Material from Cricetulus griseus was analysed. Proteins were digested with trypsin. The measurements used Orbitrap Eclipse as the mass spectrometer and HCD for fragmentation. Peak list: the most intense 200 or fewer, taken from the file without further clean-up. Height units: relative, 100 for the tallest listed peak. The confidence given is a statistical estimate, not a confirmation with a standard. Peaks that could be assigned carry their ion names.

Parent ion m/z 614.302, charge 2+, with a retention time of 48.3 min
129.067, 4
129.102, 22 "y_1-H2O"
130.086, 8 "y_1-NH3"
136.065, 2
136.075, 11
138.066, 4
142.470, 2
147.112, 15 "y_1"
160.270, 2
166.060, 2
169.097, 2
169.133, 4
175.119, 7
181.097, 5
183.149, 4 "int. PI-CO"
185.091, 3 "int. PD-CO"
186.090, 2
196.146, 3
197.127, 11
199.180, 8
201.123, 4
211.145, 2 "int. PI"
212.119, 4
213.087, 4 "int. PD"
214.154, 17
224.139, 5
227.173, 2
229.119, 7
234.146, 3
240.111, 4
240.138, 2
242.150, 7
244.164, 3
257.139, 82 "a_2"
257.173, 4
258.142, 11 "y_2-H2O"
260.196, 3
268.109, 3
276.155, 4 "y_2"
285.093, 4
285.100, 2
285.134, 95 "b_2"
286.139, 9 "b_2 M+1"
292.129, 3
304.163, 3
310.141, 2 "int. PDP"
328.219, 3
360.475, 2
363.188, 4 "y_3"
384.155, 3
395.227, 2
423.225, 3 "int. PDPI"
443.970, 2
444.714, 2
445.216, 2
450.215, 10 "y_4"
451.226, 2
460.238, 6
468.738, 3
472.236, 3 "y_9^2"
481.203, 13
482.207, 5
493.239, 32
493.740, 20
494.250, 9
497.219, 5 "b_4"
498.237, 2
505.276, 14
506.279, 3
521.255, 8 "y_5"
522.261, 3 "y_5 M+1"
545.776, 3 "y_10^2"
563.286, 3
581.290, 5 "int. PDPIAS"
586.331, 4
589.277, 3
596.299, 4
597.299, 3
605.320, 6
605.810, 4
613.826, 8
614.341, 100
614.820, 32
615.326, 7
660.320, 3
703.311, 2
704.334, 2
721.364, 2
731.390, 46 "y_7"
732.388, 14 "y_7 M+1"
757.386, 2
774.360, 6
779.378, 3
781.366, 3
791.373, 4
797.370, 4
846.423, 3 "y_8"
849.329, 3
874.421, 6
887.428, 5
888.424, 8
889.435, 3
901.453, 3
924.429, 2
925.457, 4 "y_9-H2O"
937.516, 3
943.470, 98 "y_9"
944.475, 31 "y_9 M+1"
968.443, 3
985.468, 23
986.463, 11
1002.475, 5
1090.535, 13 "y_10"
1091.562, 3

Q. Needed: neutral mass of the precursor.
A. 1226.589 Da; that is (m/z − 1.00728) times 2.

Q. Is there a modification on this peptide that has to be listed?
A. No, nothing to report.

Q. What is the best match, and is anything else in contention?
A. HFPDPIASSEK, almost certain

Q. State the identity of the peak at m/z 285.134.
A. m/z 285.134 is due to b_2, that is, the first 2 residues (HF), charge 1+.

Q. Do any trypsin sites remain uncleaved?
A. Missed cleavages: none.

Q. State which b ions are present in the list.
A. b2 and b4.